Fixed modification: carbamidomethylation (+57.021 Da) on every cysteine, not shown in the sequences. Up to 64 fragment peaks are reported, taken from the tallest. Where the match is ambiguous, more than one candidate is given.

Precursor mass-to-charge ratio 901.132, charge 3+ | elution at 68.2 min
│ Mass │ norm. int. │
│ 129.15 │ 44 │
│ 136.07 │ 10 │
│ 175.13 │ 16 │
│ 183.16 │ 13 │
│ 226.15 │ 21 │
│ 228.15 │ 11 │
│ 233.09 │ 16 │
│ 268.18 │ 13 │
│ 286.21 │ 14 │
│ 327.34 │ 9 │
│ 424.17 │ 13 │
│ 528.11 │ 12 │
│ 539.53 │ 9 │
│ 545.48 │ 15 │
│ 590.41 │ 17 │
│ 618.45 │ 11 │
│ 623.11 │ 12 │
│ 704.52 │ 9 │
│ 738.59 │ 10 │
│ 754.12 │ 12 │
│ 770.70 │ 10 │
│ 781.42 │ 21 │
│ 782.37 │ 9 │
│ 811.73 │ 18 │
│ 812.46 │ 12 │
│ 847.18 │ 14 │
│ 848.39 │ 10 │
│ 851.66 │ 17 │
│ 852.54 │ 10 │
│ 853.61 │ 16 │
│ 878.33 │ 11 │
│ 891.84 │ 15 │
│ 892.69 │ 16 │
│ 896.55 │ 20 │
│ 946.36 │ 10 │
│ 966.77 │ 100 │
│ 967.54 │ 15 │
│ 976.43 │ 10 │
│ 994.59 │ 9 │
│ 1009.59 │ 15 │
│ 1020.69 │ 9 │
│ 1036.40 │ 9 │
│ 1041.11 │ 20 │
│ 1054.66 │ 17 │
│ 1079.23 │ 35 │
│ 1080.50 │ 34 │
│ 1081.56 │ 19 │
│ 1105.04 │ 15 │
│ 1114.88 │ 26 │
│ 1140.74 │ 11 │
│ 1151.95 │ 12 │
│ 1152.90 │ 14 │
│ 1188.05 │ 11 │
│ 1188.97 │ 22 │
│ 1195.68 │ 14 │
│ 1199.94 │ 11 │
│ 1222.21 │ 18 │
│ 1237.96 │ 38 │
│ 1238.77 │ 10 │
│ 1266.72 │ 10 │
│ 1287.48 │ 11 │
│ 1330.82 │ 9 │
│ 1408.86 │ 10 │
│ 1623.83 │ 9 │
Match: KVVFAPKPPINEDADALDYNTLDR
How sure: confident, 99%
Competing matches: none found
Formula: C121H189N31O39 | Matched intensity: 48% | Bond coverage: 15 of 23 | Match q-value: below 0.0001 | Protein: AP complex subunit beta (TGME49_240870, S8GQ34) | Observed mass: 2700.374 Da | Order taken from the database: P6-K7, P8-I10, N11-D13, N20-D23
Interpreted peaks: {"immonium Y": 136.07, "y1": 175.13, "b2": 228.15, "b3": 327.34, "b10++": 539.53, "b5": 545.48, "y5": 618.45, "b14++": 754.12, "b7": 770.70, "y6": 781.42, "y6 isotope": 782.37, "b15++": 811.73, "b16++": 847.18, "y7": 896.55, "y17++": 966.77, "y8": 1009.59, "y19++": 1079.23, "y9": 1080.50, "y9 isotope": 1081.56, "y20++": 1114.88, "y21++": 1188.05, "y10": 1195.68, "y22++": 1237.96, "y11": 1266.72, "y23++": 1287.48}

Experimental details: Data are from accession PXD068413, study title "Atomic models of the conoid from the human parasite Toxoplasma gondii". Organism(s): Toxoplasma gondii. Proteolysis: trypsin. Spectra were acquired on Orbitrap Eclipse. Fragment masses are of low resolution, good to about 0.5 m/z.